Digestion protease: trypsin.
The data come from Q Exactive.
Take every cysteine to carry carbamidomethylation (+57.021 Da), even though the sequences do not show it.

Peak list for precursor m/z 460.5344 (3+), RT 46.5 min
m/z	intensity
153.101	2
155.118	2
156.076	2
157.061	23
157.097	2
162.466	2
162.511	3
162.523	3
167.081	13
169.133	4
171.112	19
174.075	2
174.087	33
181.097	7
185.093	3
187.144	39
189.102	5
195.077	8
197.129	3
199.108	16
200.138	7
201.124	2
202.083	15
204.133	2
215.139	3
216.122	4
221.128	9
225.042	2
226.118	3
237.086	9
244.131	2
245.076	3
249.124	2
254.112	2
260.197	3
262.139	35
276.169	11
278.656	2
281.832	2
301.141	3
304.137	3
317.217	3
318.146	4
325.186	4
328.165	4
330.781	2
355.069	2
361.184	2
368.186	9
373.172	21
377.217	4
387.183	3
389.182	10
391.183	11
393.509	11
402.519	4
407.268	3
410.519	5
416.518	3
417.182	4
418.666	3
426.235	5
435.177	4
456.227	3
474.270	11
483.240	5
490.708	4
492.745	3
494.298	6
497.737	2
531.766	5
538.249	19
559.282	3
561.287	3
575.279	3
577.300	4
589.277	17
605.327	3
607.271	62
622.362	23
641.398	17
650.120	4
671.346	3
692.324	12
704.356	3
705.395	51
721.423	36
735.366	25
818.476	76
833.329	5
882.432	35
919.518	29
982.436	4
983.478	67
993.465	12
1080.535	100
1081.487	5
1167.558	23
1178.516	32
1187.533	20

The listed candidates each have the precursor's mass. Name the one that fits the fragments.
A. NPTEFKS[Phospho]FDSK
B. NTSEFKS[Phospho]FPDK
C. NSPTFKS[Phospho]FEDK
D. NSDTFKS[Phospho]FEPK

C.

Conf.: 99%
Annotation: 262.139 -> y2, 391.183 -> y3, 538.249 -> y4, 833.329 -> y6, 417.182 -> y6 2+, 490.708 -> y7 2+, 1178.516 -> y9, 393.509 -> y9 3+, 202.083 -> b2, 244.131 -> y2-H2O, 373.172 -> y3-H2O, 607.271 -> y5-H3PO4, 304.137 -> y5-H3PO4 2+, 735.366 -> y6-H3PO4, 368.186 -> y6-H3PO4 2+, 882.432 -> y7-H3PO4, 983.478 -> y8-H3PO4, 1080.535 -> y9-H3PO4, 1167.558 -> y10-H3PO4, 174.087 -> a2, 157.097 -> internal SP-CO, 167.081 -> internal SP-H2O, 171.112 -> internal PT-CO, 181.097 -> internal PT-H2O, 185.093 -> internal SP, 199.108 -> internal PT, 221.128 -> internal TF-CO, 245.076 -> internal ED, 249.124 -> internal TF, 276.169 -> internal FK, 377.217 -> internal TFK, 474.270 -> internal PTFK